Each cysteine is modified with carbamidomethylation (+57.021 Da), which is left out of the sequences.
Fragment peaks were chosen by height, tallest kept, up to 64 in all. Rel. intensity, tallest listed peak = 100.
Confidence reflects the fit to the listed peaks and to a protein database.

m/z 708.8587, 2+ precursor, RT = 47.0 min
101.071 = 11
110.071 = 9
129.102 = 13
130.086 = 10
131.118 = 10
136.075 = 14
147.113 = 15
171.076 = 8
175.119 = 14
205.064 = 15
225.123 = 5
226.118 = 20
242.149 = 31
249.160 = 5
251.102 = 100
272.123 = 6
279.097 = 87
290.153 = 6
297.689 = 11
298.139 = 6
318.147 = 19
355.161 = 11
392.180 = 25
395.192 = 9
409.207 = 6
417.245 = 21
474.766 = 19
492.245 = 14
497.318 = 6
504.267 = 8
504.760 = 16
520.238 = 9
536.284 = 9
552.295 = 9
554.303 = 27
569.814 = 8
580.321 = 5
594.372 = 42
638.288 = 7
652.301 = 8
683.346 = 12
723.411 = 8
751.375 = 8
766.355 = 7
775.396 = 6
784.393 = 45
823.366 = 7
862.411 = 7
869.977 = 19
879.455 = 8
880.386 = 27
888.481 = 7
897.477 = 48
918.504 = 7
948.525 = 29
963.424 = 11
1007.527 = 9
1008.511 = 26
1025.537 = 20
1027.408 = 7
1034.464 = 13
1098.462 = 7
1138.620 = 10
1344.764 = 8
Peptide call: DYLQLTEHGNVK
P(correct): 99%
Other contenders: none
Modifications: none | Calculated monoisotopic mass: 1415.7045 Da | Matched intensity: 57% | Protein: PGAP2-interacting protein (CWH43, Q9H720) | Residues the ladder does not order: D1-Y2, G9-V11
Matched peaks:
101.071 = 11 "Imm-Q"
110.071 = 9 "Imm-H"
129.102 = 13 "y1-H2O"
130.086 = 10 "y1-NH3"
131.118 = 10 "?"
136.075 = 14 "Imm-Y"
147.113 = 15 "y1"
171.076 = 8 "?"
175.119 = 14 "?"
205.064 = 15 "?"
225.123 = 5 "?"
226.118 = 20 "?"
242.149 = 31 "int(LQ)"
249.160 = 5 "?"
251.102 = 100 "a2"
272.123 = 6 "?"
279.097 = 87 "b2"
290.153 = 6 "?"
297.689 = 11 "?"
298.139 = 6 "?"
318.147 = 19 "?"
355.161 = 11 "?"
392.180 = 25 "b3"
395.192 = 9 "?"
409.207 = 6 "?"
417.245 = 21 "y4"
474.766 = 19 "?"
492.245 = 14 "a4"
497.318 = 6 "?"
504.267 = 8 "y9-H2O 2+"
504.760 = 16 "y9-NH3 2+"
520.238 = 9 "b4"
536.284 = 9 "?"
552.295 = 9 "?"
554.303 = 27 "y5"
569.814 = 8 "y10 2+"
580.321 = 5 "?"
594.372 = 42 "?"
638.288 = 7 "?"
652.301 = 8 "?"
683.346 = 12 "y6"
723.411 = 8 "?"
751.375 = 8 "?"
766.355 = 7 "?"
775.396 = 6 "?"
784.393 = 45 "y7"
823.366 = 7 "?"
862.411 = 7 "?"
869.977 = 19 "?"
879.455 = 8 "?"
880.386 = 27 "?"
888.481 = 7 "?"
897.477 = 48 "y8"
918.504 = 7 "?"
948.525 = 29 "?"
963.424 = 11 "?"
1007.527 = 9 "y9-H2O"
1008.511 = 26 "y9-NH3"
1025.537 = 20 "y9"
1027.408 = 7 "?"
1034.464 = 13 "?"
1098.462 = 7 "?"
1138.620 = 10 "y10"
1344.764 = 8 "?"

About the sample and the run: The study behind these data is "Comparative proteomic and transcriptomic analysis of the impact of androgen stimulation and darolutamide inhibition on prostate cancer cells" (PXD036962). Sample: Homo sapiens. Recorded for this sample: strain: VCaP; material: prostate cancer cell line. Digestion of the proteins employed trypsin. Instrument used: Q Exactive Plus. Fragmentation used: HCD.